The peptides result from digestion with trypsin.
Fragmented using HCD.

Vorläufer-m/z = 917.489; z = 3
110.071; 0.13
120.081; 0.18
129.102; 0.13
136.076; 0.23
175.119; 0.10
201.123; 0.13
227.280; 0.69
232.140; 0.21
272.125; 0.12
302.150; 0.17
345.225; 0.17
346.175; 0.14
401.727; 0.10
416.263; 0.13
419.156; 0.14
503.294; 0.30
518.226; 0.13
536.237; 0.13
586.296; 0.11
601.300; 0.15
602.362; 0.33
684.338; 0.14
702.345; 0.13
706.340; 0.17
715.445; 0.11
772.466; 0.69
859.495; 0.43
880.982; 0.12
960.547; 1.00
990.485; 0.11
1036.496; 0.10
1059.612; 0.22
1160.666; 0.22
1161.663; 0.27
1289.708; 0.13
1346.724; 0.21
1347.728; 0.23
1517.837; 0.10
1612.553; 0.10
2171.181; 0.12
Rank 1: VGDYTVAIGNPFGLGETVTSGIVSALGR
Certainty: 99%
Elemental formula: C122H196N32O40
Monoisotopic mass: 2749.4287 Da
Backbone bonds with an ion: 18 of 27
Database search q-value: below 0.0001
Precursor neutral mass: 2749.445 Da
Peaks accounted for:
| m/z | ion |
|---|---|
| 120.081 | F immonium |
| 129.102 | a2 |
| 136.076 | Y immonium |
| 175.119 | y1 |
| 201.123 | internal-TV |
| 232.140 | y2 |
| 272.125 | b3 |
| 302.150 | internal-PFG |
| 345.225 | y3 |
| 416.263 | y4 |
| 503.294 | y5 |
| 518.226 | b5-H2O |
| 536.237 | b5 |
| 601.300 | internal-PFGLGE |
| 602.362 | y6 |
| 706.340 | b7 |
| 715.445 | y7 |
| 772.466 | y8 |
| 859.495 | y9 |
| 880.982 | y18++ |
| 960.547 | y10 |
| 990.485 | b10 |
| 1059.612 | y11 |
| 1160.666 | y12 |
| 1161.663 | y12 iso1 |
| 1289.708 | y13 |
| 1346.724 | y14 |
| 1347.728 | y14 iso1 |